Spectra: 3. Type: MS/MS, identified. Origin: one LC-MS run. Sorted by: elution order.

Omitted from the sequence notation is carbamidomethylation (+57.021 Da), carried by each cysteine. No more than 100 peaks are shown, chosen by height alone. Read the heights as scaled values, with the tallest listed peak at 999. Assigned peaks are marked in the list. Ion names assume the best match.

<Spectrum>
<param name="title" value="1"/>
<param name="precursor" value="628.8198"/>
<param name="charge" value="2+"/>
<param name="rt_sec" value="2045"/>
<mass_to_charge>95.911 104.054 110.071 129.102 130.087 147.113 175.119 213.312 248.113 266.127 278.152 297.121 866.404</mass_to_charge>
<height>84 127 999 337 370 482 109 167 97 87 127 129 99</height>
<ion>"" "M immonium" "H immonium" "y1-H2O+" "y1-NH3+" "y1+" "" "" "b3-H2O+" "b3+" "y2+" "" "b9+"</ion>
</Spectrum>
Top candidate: AGHTEAAVELMK
Conf.: strong
Also possible: nothing close

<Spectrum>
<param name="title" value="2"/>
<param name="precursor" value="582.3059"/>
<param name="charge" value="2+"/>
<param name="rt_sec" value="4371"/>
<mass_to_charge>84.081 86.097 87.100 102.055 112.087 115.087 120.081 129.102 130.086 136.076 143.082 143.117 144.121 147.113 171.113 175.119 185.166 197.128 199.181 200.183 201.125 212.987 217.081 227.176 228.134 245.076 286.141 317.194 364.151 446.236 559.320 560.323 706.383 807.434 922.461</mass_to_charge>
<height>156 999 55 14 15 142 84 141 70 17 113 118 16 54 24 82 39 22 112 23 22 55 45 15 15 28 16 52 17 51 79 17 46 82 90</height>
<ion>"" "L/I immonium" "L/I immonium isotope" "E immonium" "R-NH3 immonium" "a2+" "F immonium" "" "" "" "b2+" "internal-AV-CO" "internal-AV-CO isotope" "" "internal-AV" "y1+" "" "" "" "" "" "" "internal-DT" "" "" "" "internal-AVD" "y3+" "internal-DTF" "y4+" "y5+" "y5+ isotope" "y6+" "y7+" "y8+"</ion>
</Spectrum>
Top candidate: AAVDTFLEAAR
Conf.: very strong
Also possible: nothing close

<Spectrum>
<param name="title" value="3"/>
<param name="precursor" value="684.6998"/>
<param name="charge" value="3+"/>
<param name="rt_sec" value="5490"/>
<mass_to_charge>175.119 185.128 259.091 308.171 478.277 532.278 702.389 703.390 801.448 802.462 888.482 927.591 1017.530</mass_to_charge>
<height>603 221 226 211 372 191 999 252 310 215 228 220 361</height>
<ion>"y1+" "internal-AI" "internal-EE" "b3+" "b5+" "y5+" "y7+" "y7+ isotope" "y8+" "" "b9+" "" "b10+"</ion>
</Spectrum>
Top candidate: AVHVAPAIEEYAVGLANATR
Conf.: strong
Also possible: nothing close

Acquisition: Sample organism: Microbacterium sp. LEw-1055. Conditions of this sample: strain: Viu22. Cleavage enzyme: trypsin. Recorded on Q Exactive HF.